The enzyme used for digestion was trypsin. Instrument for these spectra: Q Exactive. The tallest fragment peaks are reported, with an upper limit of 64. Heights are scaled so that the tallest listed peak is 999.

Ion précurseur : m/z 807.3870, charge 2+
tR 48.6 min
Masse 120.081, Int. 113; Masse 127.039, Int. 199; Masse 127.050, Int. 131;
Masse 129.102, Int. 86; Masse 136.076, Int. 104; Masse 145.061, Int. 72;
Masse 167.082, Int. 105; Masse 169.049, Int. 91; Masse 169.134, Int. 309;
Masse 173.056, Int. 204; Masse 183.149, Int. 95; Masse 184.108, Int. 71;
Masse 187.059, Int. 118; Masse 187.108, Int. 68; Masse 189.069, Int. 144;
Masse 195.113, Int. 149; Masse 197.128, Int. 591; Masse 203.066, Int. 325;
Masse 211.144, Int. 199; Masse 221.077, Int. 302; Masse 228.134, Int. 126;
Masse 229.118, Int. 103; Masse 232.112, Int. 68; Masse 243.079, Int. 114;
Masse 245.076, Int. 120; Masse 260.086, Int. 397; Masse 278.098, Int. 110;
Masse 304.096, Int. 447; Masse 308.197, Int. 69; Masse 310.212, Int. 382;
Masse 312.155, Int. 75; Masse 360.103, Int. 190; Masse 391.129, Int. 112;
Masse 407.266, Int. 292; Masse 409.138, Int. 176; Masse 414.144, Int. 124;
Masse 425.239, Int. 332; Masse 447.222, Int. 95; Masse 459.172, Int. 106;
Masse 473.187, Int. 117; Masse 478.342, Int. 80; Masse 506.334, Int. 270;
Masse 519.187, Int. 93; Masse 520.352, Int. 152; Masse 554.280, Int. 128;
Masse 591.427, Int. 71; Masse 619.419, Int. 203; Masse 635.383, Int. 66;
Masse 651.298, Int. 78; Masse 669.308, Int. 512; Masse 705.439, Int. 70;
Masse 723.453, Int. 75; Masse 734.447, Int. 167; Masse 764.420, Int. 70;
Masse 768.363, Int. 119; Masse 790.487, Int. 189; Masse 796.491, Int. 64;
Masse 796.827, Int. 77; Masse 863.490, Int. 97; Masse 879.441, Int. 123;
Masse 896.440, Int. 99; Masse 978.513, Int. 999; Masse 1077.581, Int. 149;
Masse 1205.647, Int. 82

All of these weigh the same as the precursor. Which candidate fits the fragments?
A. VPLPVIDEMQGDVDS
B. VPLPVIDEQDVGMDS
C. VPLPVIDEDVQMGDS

Best fit: C
Matched b and y ions: 8 for A, 10 for B and 13 for C.

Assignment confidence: near certain
Annotated peaks: 978.51 [b9], 197.13 [b2], 669.31 [int PVIDED], 304.10 [int MGD], 260.09 [y3-H2O], 310.21 [b3], 425.24 [int PVID], 203.07 [y2-H2O], 169.13 [a2], 221.08 [y2], 407.27 [b4], 506.33 [b5], 173.06 [int GD], 619.42 [b6], 211.14 [int PL], 360.10 [int DED], 409.14 [y4], 734.45 [b7], 520.35 [int PLPVI], 1077.58 [b10], 189.07 [int MG], 554.28 [int PVIDE], 228.13 [int VQ], 245.08 [int DE], 473.19 [int IDED], 391.13 [y4-H2O], 278.10 [y3], 459.17 [int DEDV], 229.12 [int ID], 863.49 [b8], 183.15 [int PL-CO], 519.19 [y5-H2O], 1205.65 [b11], 478.34 [a5], 145.06 [int GD-CO], 591.43 [a6], 308.20 [int PLP]